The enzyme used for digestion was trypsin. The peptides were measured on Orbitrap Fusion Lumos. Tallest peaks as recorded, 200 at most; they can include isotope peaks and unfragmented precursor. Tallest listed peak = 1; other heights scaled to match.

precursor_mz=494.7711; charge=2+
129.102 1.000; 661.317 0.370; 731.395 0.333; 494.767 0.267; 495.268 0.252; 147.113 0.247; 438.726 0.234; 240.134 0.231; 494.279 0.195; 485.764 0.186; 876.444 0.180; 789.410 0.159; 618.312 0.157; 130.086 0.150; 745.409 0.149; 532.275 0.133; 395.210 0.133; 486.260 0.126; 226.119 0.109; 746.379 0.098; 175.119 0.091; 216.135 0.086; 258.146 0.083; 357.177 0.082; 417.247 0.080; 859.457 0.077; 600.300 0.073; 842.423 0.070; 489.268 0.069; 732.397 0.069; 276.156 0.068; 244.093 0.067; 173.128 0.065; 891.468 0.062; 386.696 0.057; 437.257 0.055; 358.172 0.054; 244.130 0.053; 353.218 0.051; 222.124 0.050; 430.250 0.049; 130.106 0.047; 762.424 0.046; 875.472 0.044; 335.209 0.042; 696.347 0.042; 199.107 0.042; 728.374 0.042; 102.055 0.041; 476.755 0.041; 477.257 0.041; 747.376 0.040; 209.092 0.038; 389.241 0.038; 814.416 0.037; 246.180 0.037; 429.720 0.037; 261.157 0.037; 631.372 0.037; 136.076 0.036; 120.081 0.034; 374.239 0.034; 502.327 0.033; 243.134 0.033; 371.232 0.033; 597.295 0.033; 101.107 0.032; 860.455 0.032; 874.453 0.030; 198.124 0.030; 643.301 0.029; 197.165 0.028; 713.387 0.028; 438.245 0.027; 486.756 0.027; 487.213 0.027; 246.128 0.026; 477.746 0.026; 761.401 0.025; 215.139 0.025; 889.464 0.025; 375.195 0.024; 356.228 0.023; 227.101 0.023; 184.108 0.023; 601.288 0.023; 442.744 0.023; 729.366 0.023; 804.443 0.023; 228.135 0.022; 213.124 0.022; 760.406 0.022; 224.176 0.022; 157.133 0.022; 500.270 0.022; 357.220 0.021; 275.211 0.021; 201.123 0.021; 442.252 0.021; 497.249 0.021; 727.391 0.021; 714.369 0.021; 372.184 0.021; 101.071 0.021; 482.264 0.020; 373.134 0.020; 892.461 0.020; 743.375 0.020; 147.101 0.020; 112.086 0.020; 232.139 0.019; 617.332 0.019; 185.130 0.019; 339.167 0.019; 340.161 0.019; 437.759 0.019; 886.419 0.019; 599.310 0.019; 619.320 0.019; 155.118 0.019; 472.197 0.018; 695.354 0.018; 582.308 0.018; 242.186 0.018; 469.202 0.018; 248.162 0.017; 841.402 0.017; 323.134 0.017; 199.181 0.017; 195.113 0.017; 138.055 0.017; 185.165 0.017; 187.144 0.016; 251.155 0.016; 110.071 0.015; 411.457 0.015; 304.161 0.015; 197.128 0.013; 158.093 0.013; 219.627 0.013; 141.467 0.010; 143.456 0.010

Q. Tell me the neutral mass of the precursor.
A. From (m/z − 1.00728) × 2 we get 987.528 Da.

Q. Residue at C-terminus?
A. Lysine (K)

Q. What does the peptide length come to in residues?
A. It contains 8 residues.

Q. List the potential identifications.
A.
  KDNELLEK	95%

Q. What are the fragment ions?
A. [(129.102, "y1-H2O"), (494.767, "prec++"), (495.268, "prec++ M+1"), (147.113, "y1"), (485.764, "prec-H2O++"), (130.086, "y1-NH3"), (745.409, "y6"), (486.260, "prec-NH3++"), (226.119, "b2-H2O"), (216.135, "a2"), (258.146, "y2-H2O"), (357.177, "int NEL"), (600.300, "b5"), (842.423, "b7"), (276.156, "y2"), (358.172, "b3"), (244.130, "b2"), (130.106, "y1-H2O M+1"), (696.347, "b6-NH3"), (728.374, "y6-NH3"), (102.055, "imm E"), (389.241, "y3"), (631.372, "y5"), (502.327, "y4"), (371.232, "y3-H2O"), (101.107, "a1"), (713.387, "b6"), (487.213, "b4"), (227.101, "b2-NH3"), (727.391, "y6-H2O"), (339.167, "int NEL-H2O"), (340.161, "b3-H2O"), (469.202, "b4-H2O")]

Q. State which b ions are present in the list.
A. b2, b3, b4, b5, b6 and b7.